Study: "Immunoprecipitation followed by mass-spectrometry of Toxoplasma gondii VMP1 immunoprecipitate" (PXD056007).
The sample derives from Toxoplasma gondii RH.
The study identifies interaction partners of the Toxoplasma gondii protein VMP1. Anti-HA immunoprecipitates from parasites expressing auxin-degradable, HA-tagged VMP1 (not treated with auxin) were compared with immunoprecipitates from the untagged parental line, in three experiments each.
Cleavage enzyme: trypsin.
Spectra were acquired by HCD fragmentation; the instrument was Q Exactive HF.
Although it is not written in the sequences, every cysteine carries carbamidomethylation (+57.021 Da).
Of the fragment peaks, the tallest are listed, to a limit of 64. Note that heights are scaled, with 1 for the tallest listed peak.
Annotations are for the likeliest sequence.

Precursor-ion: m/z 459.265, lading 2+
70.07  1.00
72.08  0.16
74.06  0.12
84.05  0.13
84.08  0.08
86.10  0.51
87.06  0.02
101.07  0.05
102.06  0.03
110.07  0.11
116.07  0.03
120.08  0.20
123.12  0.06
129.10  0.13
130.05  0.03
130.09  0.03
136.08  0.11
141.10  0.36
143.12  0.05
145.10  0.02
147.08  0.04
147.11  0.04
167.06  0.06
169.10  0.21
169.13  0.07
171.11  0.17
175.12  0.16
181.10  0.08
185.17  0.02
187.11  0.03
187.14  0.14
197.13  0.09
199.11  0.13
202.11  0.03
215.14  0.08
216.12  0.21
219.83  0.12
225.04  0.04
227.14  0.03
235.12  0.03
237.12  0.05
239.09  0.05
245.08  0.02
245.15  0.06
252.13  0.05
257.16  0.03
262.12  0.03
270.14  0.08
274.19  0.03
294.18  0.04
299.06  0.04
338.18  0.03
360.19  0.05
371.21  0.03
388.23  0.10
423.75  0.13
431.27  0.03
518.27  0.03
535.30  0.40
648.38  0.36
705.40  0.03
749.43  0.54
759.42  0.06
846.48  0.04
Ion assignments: P immonium 70.07; y6 749.43; L/I immonium 86.10; y4 535.30; a2 141.10; y5 648.38; b2 169.10; F immonium 120.08; int(PT-CO) 171.11; V immonium 72.08; y1 175.12; int(TL-CO) 187.14; y7 2+ 423.75; int(PT) 199.11; T immonium 74.06; y3 388.23; int(TL-H2O) 197.13; int(TL) 215.14; int(PT-H2O) 181.10; b3 270.14; b3-H2O 252.13; y7 846.48; int(FN) 262.12; y4-NH3 518.27; y3-NH3 371.21; y2 274.19; y2-NH3 257.16; N immonium 87.06
Top candidate: APTLFNVR (99%)
Modified residues: none
Elemental formula: C42H68N12O11
Intensity explained: 72%
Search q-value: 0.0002
From protein: Small ribosomal subunit protein eS1 (BN1205_022930, B9PGG2)
Position in protein: 34-41
Taxon: Toxoplasma gondii